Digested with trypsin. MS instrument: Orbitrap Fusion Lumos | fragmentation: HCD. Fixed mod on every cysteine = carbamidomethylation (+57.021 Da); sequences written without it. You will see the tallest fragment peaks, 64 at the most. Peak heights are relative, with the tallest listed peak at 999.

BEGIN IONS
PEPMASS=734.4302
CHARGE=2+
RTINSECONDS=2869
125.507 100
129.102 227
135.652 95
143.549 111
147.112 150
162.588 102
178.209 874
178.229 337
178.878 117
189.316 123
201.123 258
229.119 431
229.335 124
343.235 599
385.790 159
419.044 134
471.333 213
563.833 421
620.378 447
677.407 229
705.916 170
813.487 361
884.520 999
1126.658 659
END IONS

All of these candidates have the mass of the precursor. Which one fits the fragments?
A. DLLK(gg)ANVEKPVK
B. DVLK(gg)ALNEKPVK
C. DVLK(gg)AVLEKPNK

A, sequence DLLK(gg)ANVEKPVK.

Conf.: confident, 99%
Fragment assignments: 884.520 is y(8), 1126.658 is y(9), 343.235 is y(3), 620.378 is y(10)^2+, 229.119 is b(2), 563.833 is y(9)^2+, 813.487 is y(7), 201.123 is a(2), 129.102 is y(1)-H2O, 471.333 is y(4), 147.112 is y(1)